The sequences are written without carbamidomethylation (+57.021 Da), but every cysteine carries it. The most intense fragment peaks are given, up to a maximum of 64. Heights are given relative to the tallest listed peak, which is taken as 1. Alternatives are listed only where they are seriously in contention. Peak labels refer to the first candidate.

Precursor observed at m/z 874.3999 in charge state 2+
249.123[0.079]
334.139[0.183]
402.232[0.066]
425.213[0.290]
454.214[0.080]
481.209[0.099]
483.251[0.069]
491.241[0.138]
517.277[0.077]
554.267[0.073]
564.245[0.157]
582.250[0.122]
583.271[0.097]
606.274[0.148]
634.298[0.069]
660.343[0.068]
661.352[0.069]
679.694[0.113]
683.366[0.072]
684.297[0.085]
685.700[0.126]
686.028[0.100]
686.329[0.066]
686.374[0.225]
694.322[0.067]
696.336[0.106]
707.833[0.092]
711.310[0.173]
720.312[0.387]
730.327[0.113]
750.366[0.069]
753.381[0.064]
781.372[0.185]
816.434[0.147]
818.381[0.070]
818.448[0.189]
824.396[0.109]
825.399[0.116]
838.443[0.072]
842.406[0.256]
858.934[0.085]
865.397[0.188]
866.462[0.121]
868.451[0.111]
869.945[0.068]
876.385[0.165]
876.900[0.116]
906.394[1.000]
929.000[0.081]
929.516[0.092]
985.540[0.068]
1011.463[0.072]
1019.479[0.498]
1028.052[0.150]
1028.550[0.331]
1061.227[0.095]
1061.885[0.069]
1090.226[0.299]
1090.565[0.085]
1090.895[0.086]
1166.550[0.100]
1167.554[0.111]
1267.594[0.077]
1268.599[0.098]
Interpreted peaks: [(249.123, "int. FT"), (334.139, "b3+"), (481.209, "b4+"), (491.241, "y4+"), (564.245, "b5-H2O+"), (582.250, "b5+"), (606.274, "y5+"), (634.298, "y10++"), (707.833, "y11++"), (711.310, "b6-H2O+"), (720.312, "y6+"), (781.372, "y12++"), (824.396, "b7-H2O+"), (825.399, "b7-H2O+ 13C"), (842.406, "b7+"), (865.397, "parent-H2O++"), (906.394, "y7+"), (1019.479, "y8+"), (1166.550, "y9+"), (1167.554, "y9+ 13C"), (1267.594, "y10+"), (1268.599, "y10+ 13C")]
Best candidate: GEFFTFIWNDSQEK - 0.99
Modified residues: none; Elemental formula: C82H110N18O25; Calculated monoisotopic mass: 1746.7890 Da; Explained intensity: 48%; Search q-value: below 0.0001; Neutral mass: 1746.785 Da; Order not fixed by the main ion series: G1-E2, S11-K14

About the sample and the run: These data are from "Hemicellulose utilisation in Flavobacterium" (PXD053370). In terms of species, the sample is from Flavobacterium sp. F52. Sample conditions: material: whole cells; medium: minimal A medium with glucose. Digested with trypsin. Data acquired on Orbitrap Fusion.